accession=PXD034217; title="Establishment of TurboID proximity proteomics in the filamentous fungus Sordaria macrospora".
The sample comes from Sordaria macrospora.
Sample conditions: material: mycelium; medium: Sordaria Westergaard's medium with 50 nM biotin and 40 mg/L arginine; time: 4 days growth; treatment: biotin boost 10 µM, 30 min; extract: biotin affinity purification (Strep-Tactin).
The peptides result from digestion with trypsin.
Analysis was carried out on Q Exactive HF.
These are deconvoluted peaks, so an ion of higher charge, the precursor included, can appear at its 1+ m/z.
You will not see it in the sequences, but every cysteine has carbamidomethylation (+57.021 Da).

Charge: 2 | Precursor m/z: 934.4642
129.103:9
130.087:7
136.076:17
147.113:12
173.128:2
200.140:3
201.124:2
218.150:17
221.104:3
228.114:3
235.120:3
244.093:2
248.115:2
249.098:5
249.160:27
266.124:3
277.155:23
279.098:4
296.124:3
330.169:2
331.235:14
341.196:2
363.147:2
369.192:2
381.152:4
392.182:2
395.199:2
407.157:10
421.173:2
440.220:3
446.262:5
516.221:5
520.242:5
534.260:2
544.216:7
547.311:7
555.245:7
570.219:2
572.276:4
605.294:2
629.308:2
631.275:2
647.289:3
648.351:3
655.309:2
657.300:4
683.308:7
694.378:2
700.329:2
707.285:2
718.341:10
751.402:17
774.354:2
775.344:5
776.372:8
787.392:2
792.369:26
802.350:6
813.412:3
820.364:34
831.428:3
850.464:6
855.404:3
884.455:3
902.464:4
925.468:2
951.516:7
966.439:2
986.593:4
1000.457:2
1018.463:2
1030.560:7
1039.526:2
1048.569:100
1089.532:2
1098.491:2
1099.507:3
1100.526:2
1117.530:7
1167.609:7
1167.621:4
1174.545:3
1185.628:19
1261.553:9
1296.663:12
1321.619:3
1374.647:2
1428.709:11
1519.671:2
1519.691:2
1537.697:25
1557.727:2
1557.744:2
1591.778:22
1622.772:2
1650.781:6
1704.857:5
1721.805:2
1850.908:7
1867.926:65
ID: YLYDQHPTVGFTDLAK
Estimated probability: 99%
Protein's organism: Sordaria macrospora
Matched peaks:
  1048.57 y(10)
  1867.93 p
  820.36 b(6)
  249.16 a(2)
  792.37 a(6)
  1537.70 b(13)
  277.16 b(2)
  1591.78 y(14)
  1185.63 y(11)
  751.40 y(7)
  136.08 immonium Y
  218.15 y(2)
  331.24 y(3)
  1296.66 y(12)-NH3
  147.11 y(1)
  1428.71 y(13)
  407.16 internal-YDQ
  129.10 y(1)-H2O
  951.52 y(9)
  130.09 y(1)-NH3
  547.31 y(5)
  1030.56 y(10)-H2O
  683.31 b(5)
  1117.53 b(9)
  544.22 internal-YDQH
  555.25 b(4)
  802.35 b(6)-H2O
  1650.78 b(14)
  850.46 y(8)
  446.26 y(4)
  520.24 internal-LYDQ
  1704.86 y(15)
  1167.62 y(11)-H2O
  381.15 internal-DQH
  279.10 internal-YD
  440.22 b(3)
  1321.62 b(11)
  1174.55 b(10)
  200.14 y(2)-H2O
  235.12 internal-HP
  266.12 internal-QH
  694.38 y(6)
  392.18 internal-LYD
  655.31 a(5)
  1721.81 b(15)
  201.12 y(2)-NH3
  244.09 internal-DQ
  925.47 p-H2O(2+)
  1519.69 b(13)-H2O
  421.17 internal-GFTD
  1018.46 b(8)
  1000.46 b(8)-H2O
  1089.53 a(9)
  787.39 y(14)-H2O(2+)